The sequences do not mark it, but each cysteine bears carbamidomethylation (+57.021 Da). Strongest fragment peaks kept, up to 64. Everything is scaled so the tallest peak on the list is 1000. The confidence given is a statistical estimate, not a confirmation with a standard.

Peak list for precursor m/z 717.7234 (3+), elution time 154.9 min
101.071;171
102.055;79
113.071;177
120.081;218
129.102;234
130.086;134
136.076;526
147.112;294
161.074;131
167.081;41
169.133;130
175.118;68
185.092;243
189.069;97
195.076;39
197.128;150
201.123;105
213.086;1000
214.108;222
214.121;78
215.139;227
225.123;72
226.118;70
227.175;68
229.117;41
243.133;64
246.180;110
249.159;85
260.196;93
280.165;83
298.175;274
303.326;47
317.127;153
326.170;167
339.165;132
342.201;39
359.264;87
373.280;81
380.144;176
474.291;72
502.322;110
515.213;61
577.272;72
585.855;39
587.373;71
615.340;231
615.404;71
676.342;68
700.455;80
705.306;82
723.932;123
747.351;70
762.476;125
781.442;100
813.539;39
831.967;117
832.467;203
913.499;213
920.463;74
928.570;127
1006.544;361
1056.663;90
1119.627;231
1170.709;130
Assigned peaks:
147.112: y1
246.180: y2
359.264: y3
474.291: y4
587.373: y5
700.455: y6
813.539: y7
928.570: y8
1056.663: y9
1170.709: y10
585.855: y10++
723.932: y12++
781.442: y13++
831.967: y14++
913.499: y15++
213.086: b2
326.170: b3
705.306: b6
129.102: y1-H2O
130.086: y1-NH3
195.076: b2-H2O
185.092: a2
298.175: a3
201.123: internal-DL-CO
227.175: internal-LL
229.117: internal-DL
342.201: internal-DLL
380.144: internal-YTD
102.055: imm(E)
136.076: imm(Y)
832.467: y14++ isotope
Assignment: [Delta:H(2)C(2)]-EGIYTDYINKDLLLDIVK
Conf.: 90%
Modified residues: an acetaldehyde adduct on the N-terminus | Theoretical neutral mass: 2150.1511 Da | Explained intensity: 56% | Bond coverage: 15 of 17 | Precursor neutral mass: 2150.148 Da | Residues whose order the peaks leave open: E1-G2, Y7-I8

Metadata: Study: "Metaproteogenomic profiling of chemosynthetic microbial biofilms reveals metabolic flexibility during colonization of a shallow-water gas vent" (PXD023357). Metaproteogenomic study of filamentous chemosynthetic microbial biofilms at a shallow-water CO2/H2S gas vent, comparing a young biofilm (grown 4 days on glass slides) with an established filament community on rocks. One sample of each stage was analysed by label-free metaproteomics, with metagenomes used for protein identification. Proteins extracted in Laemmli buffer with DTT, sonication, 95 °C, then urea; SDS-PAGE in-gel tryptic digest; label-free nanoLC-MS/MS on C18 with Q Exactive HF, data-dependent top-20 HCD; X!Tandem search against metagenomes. Recorded for this sample: organism: microbial mat metagenome (Epsilon- and Gammaproteobacteria); material: filamentous microbial biofilm; setting: shallow-water marine gas vent, about 3 m depth; extract: total protein, Laemmli buffer and urea, in-gel trypsin digest; method: label-free nanoLC-MS/MS, C18, Q Exactive HF, data-dependent acquisition. The digest was prepared with trypsin.